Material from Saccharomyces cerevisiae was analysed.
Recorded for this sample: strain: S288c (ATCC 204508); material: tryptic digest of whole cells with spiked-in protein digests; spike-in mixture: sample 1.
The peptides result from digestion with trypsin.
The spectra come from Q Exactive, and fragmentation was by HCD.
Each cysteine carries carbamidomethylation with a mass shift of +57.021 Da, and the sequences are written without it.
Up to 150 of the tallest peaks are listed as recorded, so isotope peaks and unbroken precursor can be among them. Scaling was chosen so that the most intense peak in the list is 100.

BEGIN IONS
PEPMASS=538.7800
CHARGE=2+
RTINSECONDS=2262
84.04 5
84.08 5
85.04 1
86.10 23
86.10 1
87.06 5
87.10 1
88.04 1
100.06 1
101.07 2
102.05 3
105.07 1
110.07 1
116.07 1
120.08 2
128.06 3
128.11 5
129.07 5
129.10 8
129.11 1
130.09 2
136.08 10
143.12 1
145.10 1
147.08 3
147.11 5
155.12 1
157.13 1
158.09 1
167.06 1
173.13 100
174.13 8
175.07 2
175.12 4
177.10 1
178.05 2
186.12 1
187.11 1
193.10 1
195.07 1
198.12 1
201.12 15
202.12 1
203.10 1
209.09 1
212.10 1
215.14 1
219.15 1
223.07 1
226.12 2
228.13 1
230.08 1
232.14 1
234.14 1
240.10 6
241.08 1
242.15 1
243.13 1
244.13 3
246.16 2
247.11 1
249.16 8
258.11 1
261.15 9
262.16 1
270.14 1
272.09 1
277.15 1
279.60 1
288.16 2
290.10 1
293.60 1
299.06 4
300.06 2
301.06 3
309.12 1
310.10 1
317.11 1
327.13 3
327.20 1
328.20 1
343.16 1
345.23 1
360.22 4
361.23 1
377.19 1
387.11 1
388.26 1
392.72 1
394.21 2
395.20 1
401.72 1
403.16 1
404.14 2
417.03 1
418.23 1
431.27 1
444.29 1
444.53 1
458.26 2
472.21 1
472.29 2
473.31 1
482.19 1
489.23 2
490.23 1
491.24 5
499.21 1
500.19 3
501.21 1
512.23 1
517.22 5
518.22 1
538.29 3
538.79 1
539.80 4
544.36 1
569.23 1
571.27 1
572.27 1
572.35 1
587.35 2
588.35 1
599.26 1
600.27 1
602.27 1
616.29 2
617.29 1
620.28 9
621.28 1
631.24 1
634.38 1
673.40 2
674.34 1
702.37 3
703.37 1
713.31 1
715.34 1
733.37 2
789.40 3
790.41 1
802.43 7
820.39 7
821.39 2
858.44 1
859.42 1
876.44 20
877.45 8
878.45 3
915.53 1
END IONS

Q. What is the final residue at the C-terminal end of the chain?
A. K = lysine.

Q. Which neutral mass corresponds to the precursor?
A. In daltons, 1075.545, from (m/z − 1.00728) × 2.

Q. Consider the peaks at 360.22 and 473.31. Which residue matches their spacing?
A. The gap equals 113.09 and corresponds to leucine or isoleucine (L/I), which has a residue mass of 113.08.

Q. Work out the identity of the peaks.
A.
147.11,y1 +K
261.15,y2 +N
360.22,y3 +V
473.31,y4 +L
587.35,y5 +N
702.37,y6 +D
789.40,y7 +S
876.44,y8 +S
201.12,b2 +SI
288.16,b3 +S
129.10,y1-H2O
130.09,y1-NH3
244.13,y2-NH3
858.44,y8-H2O
859.42,y8-NH3
270.14,b3-H2O
472.21,b5-H2O
173.13,a2
147.08,SS-CO internal
175.07,SS internal
228.13,NL internal
230.08,DN internal
272.09,SSD-H2O internal
290.10,SSD internal
317.11,SDN internal
327.20,NLV internal
343.16,DNL internal
84.08,Imm-K-NH3
86.10,Imm-L/I
87.06,Imm-N
88.04,Imm-D
87.10,Imm-L/I isotope
174.13,a2 isotope
202.12,b2 isotope
262.16,y2 isotope
790.41,y7 isotope
877.45,y8 isotope
878.45,y8 2nd isotope

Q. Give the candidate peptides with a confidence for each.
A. SISSDNLVNK, 0.99

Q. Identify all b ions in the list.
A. b2 and b3.